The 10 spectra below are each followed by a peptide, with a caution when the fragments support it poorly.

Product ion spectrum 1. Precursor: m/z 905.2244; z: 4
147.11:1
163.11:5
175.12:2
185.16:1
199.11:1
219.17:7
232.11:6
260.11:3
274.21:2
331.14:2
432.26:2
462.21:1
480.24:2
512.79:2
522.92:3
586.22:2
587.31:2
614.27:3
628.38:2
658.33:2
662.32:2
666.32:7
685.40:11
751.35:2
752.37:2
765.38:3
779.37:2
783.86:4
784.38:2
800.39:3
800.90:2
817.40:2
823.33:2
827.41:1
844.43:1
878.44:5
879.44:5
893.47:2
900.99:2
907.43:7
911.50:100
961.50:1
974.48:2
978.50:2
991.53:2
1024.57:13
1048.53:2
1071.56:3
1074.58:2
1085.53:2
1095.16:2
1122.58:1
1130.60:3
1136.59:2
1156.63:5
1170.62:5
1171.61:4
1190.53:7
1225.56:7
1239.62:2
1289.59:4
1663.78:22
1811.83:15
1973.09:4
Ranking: {"C[+57.0215]VASNAYGVAQSVVNLSVHGPPTVSVLPEGPVWVK": 0.90}
Modifications: carbamidomethylation on C1
Bonds covered: 9 of 34
Residues whose order the peaks leave open: C1-V2, S4-G8, V9-V26, P28-E29, P31-V32, W33-V34
Peak annotations: 147.11 y1+, 199.11 internal PT, 232.11 a2+, 260.11 b2+, 331.14 b3+, 432.26 y3+, 480.24 internal PEGPV, 512.79 y9++, 586.22 b6-NH3+, 628.38 y5+, 666.32 internal PEGPVW, 685.40 y6+, 823.33 b8+, 893.47 y8-H2O+, 911.50 y8+, 1024.57 y9+, 1190.53 b12-H2O+, 1239.62 b25-NH3++, 1289.59 b13-H2O+

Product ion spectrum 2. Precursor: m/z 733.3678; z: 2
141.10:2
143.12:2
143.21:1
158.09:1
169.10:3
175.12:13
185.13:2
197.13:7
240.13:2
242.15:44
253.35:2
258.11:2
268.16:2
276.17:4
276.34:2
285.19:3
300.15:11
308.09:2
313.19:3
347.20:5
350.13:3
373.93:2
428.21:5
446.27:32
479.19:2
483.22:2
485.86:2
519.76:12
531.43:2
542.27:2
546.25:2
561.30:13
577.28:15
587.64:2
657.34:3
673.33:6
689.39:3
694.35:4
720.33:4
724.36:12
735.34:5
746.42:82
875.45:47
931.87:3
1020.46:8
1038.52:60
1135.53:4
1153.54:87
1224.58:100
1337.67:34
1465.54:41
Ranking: {"GALADYEGKDVATR": 0.99}
Modifications: none
Bonds covered: 12 of 13
Residues whose order the peaks leave open: G1-A2
Peak annotations: 158.09 y1-NH3+, 175.12 y1+, 185.13 internal AL, 242.15 b3+, 276.17 y2+, 285.19 a4+, 300.15 internal LAD, 313.19 b4+, 347.20 y3+, 350.13 internal ADY, 428.21 b5+, 446.27 y4+, 519.76 y9++, 561.30 y5+, 577.28 y10++, 689.39 y6+, 720.33 b7+, 724.36 prec-H2O++, 746.42 y7+, 875.45 y8+, 1020.46 b10+, 1038.52 y9+, 1135.53 y10-H2O+, 1153.54 y10+, 1224.58 y11+, 1337.67 y12+

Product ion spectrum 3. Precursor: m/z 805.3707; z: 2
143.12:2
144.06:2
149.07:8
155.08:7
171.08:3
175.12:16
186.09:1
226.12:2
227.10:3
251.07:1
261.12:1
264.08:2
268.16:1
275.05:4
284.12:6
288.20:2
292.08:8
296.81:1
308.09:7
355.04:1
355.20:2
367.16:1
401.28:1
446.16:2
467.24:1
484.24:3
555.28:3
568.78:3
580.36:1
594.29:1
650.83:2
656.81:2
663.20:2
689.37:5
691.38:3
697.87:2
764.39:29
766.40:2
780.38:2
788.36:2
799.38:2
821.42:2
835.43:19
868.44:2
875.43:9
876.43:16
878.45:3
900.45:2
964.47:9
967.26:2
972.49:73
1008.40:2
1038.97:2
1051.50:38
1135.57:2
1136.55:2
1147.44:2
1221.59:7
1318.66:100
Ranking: {"MC[+57.0215]PGLSEAPELYSR": 0.99}
Modifications: carbamidomethylation on C2
Bonds covered: 7 of 13
Residues whose order the peaks leave open: M1-C2, P3-G4, P9-S13
Peak annotations: 155.08 internal PG, 175.12 y1+, 227.10 internal PE, 264.08 a2+, 268.16 internal PGL, 292.08 b2+, 355.20 internal PGLS, 446.16 b4+, 484.24 internal PGLSE, 555.28 internal PGLSEA, 650.83 y12-H2O++, 764.39 y6+, 835.43 y7+, 964.47 y8+, 1051.50 y9+, 1318.66 y12+

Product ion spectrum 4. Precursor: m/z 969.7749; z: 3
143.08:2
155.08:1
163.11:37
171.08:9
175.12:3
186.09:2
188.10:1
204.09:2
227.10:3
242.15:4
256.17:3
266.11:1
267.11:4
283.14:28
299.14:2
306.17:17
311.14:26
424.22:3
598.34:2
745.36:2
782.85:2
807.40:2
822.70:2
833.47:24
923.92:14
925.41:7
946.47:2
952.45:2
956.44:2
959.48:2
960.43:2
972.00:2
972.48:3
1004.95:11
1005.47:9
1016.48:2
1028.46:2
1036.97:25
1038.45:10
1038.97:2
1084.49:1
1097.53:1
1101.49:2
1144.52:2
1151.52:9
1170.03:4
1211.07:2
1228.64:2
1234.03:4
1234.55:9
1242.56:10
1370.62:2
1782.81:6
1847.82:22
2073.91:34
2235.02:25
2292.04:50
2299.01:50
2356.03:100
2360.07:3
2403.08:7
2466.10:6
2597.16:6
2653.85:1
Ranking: {"FYLQGPEPEPGQGTEDRFVM[+15.9949]YMGSR": 0.55, "FYLQGPEPEPGQGTEDRFVMYM[+15.9949]GSR": 0.35}
Same sequence; the site is what is uncertain.
Peak annotations under the best match: 155.08 internal GP, 175.12 y1+, 186.09 internal QG, 227.10 internal PE, 242.15 internal LQ, 283.14 a2+, 311.14 b2+, 424.22 b3+, 782.85 y13++, 923.92 y16++, 1028.46 y18-NH3++, 1036.97 y18++, 1101.49 y19++, 1144.52 y9-H2O+, 1234.03 y22-NH3++, 1242.56 y22++, 1782.81 y16-CH4SO+, 2235.02 y20-CH4SO+, 2292.04 y21-CH4SO+, 2299.01 y20+, 2356.03 y21+, 2466.10 y22-H2O+, 2597.16 y23+

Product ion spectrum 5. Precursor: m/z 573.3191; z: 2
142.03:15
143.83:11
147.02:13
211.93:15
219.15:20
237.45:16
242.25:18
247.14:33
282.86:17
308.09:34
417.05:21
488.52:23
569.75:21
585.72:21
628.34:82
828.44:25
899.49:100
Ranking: {"VFASLPQVER": 0.90}
Modifications: none
Bonds covered: 3 of 9
Residues whose order the peaks leave open: V1-F2, S4-L5, P6-R10
Peak annotations: 219.15 a2+, 247.14 b2+, 628.34 y5+, 828.44 y7+, 899.49 y8+

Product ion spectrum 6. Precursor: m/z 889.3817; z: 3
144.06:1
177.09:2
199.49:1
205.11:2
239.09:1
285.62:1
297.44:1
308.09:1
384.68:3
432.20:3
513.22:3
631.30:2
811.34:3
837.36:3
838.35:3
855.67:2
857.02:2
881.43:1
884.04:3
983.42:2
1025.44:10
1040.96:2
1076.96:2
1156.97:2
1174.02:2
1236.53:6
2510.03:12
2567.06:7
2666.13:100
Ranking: {"VGPTC[+57.0215]ADEKSPC[+57.0215]QPNPC[+57.0215]HGAAPC[+57.0215]R": 0.90}
Modifications: carbamidomethylation on C5, carbamidomethylation on C12, carbamidomethylation on C17 and carbamidomethylation on C23
Bonds covered: 9 of 23
Residues whose order the peaks leave open: P3-D7, E8-S10, P11-Q13, P14-N15, P16-C17, G19-A21, P22-R24
Peak annotations: 384.68 y7++, 432.20 y3+, 513.22 y9++, 631.30 y6+, 811.34 y14++, 983.42 y17++, 1025.44 y9+, 1236.53 y11+, 2510.03 y22+, 2567.06 y23+, 2666.13 prec+

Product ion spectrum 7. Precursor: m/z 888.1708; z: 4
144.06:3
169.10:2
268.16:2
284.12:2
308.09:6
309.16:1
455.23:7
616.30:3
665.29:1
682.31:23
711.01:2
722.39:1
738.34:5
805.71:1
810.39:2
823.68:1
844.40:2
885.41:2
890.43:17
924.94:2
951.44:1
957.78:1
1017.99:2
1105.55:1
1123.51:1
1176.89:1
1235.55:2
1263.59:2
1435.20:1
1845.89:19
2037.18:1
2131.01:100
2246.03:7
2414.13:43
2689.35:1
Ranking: {"GGQGDPAVPTQQPADPSTPEQQNSPSGSEQFVRR": 0.60}
Peak annotations: 169.10 internal PA, 268.16 internal PAV, 284.12 internal DPA, 455.23 y12+++, 616.30 y11-H2O++, 665.29 b8-NH3+, 682.31 b8+, 711.01 y19+++, 810.39 y14++, 1123.51 y20++, 1845.89 y16+, 2131.01 y19+, 2246.03 y20+, 2414.13 y22+

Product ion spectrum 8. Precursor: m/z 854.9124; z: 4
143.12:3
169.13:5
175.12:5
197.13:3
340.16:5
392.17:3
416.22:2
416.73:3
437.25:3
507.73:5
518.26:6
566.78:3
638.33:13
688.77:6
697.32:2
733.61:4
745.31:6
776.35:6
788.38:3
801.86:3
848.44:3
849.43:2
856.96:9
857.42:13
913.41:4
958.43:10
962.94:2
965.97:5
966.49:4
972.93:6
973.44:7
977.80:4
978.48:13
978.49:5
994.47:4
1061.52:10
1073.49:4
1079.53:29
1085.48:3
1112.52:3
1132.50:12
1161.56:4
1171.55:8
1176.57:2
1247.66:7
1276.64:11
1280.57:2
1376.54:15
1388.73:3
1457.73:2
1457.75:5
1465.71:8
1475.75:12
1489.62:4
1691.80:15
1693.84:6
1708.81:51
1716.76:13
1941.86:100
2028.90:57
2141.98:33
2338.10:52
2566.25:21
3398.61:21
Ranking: {"VSIHSLGHM[+15.9949]TPVLSPQNLLSC[+57.0215]DTHQQQGC[+57.0215]R": 0.99}
Modifications: oxidation on M9, carbamidomethylation on C21 and carbamidomethylation on C29
Bonds covered: 17 of 29
Residues whose order the peaks leave open: V1-H4, S5-H8, P15-Q16, S20-D22, G28-C29
Peak annotations: 169.13 internal PV-CO, 175.12 y1+, 197.13 internal PV, 340.16 internal PQN, 392.17 y3+, 416.22 b8++, 437.25 b4+, 507.73 y8++, 638.33 b12++, 688.77 y11++, 745.31 y12++, 776.35 y6+, 801.86 y13++, 913.41 y7+, 978.49 b9+, 1061.52 b10-H2O+, 1079.53 b10+, 1112.52 y19-NH3++, 1176.57 b11+, 1376.54 y11+, 1388.73 b13+, 1457.75 b14-H2O+, 1475.75 b14+, 1489.62 y12+, 1708.81 prec++, 1716.76 y14+, 1941.86 y16+, 2028.90 y17+, 2141.98 y18+, 2338.10 y20+

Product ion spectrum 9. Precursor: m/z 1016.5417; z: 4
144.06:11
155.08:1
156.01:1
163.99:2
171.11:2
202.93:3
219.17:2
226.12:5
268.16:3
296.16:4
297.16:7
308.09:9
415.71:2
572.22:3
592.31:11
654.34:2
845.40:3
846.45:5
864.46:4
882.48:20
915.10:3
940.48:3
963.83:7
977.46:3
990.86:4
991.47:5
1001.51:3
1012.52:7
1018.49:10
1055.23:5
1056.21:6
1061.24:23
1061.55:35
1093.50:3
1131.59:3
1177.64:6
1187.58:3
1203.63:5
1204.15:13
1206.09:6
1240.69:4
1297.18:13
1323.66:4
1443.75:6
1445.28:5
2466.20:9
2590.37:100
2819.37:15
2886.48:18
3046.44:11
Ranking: {"TPTLASTPIPPTPQAPSPAVDAEIRAQDAPLSLLQTQGGR": 0.60}
Peak annotations: 171.11 a2+, 226.12 internal PQ, 268.16 internal PAV, 296.16 internal PPT, 297.16 internal PQA, 654.34 b7-H2O+, 864.46 b9-H2O+, 882.48 b9+, 1061.24 y31+++, 1061.55 y20-NH3++, 1177.64 b12+, 1203.63 y23++, 1240.69 y12+, 1443.75 y28++, 2590.37 y25+, 2886.48 y28+

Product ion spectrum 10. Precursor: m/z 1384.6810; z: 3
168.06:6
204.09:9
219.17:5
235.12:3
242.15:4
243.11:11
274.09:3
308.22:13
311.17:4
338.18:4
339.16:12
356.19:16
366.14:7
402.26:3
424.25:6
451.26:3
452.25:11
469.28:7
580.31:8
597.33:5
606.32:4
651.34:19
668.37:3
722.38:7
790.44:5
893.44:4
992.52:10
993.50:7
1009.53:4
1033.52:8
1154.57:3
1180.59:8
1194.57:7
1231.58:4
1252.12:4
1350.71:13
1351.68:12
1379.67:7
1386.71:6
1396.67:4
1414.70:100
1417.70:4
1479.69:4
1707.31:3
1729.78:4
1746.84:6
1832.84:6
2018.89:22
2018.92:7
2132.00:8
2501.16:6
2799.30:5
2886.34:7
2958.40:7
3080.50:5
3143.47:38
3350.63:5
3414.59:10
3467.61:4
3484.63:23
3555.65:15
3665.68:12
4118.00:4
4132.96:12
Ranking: {"QNLLQAAGNVGQASGELLQQIGESDTDPHFQDALM[+15.9949]QLAK": 0.90}
Modifications: oxidation on M35
Bonds covered: 18 of 38
Residues whose order the peaks leave open: Q1-N2, G8-V10, G11-Q12, A13-L17, G22-E23, S24-D27, P28-H29, Q31-D32, A33-L34, M35-K39
Peak annotations: 235.12 internal PH, 242.15 internal LQ, 243.11 b2+, 338.18 b3-H2O+, 339.16 b3-NH3+, 356.19 b3+, 451.26 b4-H2O+, 452.25 b4-NH3+, 469.28 b4+, 580.31 b5-NH3+, 597.33 b5+, 606.32 y5+, 651.34 b6-NH3+, 668.37 b6+, 722.38 b7-NH3+, 790.44 y7+, 893.44 b9-NH3+, 992.52 b10-NH3+, 1009.53 b10+, 1033.52 y9+, 1180.59 y10+, 1194.57 y21++, 1350.71 y12-CH4SO+, 1396.67 y12-H2O+, 1414.70 y12+, 1479.69 y27++, 1707.31 y32++, 1832.84 y16+, 2018.92 y18+, 2132.00 y19+, 2501.16 y22+, 2958.40 y27+, 3143.47 y29+, 3467.61 y33-NH3+, 3484.63 y33+, 3555.65 y34+, 3665.68 y35-H2O+

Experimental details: The sample under study is from Homo sapiens. enzyme=trypsin. Measurements were performed with Q Exactive as the instrument.